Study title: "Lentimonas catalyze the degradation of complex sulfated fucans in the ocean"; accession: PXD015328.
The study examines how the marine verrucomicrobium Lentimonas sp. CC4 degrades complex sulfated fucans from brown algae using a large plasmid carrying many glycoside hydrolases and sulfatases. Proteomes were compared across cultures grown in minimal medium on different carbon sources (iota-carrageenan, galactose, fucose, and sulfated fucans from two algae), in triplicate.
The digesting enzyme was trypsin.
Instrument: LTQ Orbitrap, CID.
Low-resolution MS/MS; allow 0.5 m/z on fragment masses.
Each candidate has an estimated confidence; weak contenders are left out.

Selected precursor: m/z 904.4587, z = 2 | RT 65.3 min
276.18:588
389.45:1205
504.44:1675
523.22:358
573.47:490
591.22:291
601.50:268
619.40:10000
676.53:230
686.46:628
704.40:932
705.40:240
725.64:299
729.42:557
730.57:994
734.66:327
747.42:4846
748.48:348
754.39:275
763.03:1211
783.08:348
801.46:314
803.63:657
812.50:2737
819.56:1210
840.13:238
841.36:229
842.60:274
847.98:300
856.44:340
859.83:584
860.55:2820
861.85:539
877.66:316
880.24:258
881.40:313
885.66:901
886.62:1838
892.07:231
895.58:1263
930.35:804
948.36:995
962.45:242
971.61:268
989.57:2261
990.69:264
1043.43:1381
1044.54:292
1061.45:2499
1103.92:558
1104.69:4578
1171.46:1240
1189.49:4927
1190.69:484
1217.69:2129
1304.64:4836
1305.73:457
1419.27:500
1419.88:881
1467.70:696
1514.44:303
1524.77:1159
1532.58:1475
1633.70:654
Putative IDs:
* LAVGYSLDELQN[+0.9840]DITR (confidence 75%)
* LAVGYSLDELQ[+0.9840]NDITR (confidence 15%)
Localization is not certain.
Peaks accounted for for the first candidate:
- y2+, 276.18
- y3+, 389.45
- y4+ or b5+, 504.44
- b6-H2O+, 573.47
- b6+, 591.22
- y5-H2O+, 601.50
- y5+, 619.40
- a7+, 676.53
- b7-H2O+, 686.46
- b7+, 704.40
- b7+ M+1, 705.40
- y6-H2O+, 729.42
- y12++, 734.66
- y6+, 747.42
- y6+ M+1, 748.48
- y13++, 763.03
- b8-H2O+, 801.46
- y14++, 812.50
- b8+, 819.56
- y7-H2O+, 842.60
- y15++, 847.98
- y7+, 860.55
- p-H2O++, 895.58
- b9-H2O+, 930.35
- b9+, 948.36
- y8-H2O+, 971.61
- y8+, 989.57
- y8+ M+1, 990.69
- b10-H2O+, 1043.43
- b10-H2O+ M+1, 1044.54
- b10+, 1061.45
- y9+, 1104.69
- b11+, 1189.49
- y10+, 1217.69
- y11+, 1304.64
- y11+ M+1, 1305.73
- b13+, 1419.88
- y12+, 1467.70
- y13+, 1524.77
- b14+, 1532.58
- b15+, 1633.70